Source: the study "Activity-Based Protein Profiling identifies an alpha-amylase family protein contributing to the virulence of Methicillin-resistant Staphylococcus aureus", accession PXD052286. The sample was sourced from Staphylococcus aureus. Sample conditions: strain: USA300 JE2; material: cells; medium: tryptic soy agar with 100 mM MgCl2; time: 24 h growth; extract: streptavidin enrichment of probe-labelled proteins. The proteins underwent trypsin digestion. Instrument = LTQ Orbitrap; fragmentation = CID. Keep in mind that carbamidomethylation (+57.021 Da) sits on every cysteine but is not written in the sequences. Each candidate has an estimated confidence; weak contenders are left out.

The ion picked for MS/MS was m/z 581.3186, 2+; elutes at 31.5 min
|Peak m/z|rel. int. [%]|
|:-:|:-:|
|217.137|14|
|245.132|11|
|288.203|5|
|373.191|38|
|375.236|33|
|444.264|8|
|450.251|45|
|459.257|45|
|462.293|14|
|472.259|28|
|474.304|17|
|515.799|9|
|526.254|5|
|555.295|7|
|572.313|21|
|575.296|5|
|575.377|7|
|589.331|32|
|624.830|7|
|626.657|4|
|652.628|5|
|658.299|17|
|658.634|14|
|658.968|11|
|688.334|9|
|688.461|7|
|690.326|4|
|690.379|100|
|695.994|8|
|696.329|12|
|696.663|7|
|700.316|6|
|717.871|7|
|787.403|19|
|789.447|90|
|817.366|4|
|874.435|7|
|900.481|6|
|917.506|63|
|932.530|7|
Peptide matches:
1. MLQVTDVSLR	secure
Modifications: none; Chemical formula: C49H88N14O16S; Theoretical neutral mass: 1160.6223 Da
Labelled peaks: 690.379 y6+, 789.447 y7+, 917.506 y8+, 450.251 y8-H2O++, 459.257 y8++, 373.191 b3+, 375.236 y3+, 589.331 y5+, 472.259 b4+, 572.313 p-H2O++, 787.403 b7+, 474.304 y4+, 217.137 a2+, 245.132 b2+, 515.799 y9++, 688.334 b6+, 444.264 a4+, 555.295 b5-H2O+, 874.435 b8+, 900.481 y8-NH3+, 288.203 y2+